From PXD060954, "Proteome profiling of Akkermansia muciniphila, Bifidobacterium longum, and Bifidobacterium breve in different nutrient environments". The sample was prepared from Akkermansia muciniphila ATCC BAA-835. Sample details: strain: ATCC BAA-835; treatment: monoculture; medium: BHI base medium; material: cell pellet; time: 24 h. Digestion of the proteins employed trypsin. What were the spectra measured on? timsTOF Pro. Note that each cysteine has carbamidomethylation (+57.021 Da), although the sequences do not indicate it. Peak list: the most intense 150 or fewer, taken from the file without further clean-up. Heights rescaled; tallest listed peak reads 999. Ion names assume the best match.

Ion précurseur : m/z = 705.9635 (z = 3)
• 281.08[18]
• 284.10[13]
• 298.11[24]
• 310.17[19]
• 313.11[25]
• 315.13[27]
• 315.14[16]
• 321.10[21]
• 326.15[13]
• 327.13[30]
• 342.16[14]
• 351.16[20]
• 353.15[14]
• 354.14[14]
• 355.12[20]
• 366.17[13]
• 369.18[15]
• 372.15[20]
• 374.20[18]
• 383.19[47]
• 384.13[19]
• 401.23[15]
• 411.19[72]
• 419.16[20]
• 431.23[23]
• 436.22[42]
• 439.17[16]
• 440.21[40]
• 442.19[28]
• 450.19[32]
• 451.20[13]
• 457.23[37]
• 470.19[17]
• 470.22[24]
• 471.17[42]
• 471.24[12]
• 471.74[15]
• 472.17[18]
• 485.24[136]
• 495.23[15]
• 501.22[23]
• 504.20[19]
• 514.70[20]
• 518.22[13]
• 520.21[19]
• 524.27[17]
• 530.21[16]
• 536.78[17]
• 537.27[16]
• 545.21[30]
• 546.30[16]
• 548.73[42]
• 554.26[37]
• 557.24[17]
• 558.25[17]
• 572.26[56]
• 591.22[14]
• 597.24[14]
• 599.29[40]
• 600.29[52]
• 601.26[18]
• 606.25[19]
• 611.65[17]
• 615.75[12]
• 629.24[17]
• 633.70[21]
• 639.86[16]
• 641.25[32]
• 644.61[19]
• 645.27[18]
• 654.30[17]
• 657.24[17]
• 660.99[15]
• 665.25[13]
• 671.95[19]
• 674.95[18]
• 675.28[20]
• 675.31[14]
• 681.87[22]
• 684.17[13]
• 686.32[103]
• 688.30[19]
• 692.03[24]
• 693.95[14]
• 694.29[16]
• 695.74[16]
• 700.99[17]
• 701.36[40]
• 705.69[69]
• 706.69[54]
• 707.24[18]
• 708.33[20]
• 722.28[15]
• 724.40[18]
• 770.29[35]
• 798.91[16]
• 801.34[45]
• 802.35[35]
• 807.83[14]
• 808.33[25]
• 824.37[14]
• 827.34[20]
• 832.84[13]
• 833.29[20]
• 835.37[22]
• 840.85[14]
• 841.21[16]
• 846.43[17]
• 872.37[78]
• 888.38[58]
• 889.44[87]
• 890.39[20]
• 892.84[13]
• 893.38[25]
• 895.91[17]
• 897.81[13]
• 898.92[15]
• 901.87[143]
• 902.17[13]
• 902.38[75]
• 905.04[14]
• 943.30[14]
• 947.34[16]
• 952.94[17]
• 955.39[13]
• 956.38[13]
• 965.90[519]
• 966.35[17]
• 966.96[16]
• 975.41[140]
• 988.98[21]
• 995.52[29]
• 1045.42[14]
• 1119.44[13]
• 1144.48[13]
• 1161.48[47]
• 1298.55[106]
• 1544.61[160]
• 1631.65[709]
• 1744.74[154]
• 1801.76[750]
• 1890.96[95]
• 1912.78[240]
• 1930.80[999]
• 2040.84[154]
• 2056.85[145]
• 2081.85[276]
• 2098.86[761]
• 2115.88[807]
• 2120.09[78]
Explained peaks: 315.13 -> b3+; 354.14 -> b4-H2O+; 355.12 -> b4-NH3+; 372.15 -> b4+; 436.22 -> y3+; 439.17 -> internal DHW; 471.17 -> internal SMDH; 472.17 -> internal SMDH isotope; 485.24 -> b5+; 554.26 -> b6-H2O+; 572.26 -> b6+; 599.29 -> y4+; 601.26 -> y15+++; 686.32 -> y5+; 801.34 -> y6+; 802.35 -> y6+ isotope; 888.38 -> y7+; 955.39 -> b9+; 965.90 -> y16++; 975.41 -> y8+; 1161.48 -> y9+; 1298.55 -> y10+; 1544.61 -> y12+; 1631.65 -> y13+; 1744.74 -> y14+; 1801.76 -> y15+; 1912.78 -> y16-H2O+; 1930.80 -> y16+; 2040.84 -> y17-H2O+; 2115.88 -> p+
Top candidate: GQEGLSMDHWSSDSYFNR
Estimated confidence: firm
Mods: none
Error: -3.1 ppm
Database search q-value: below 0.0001
Protein match: Uncharacterized protein (Amuc_1149, B2UR90)
Precursor neutral mass: 2114.869 Da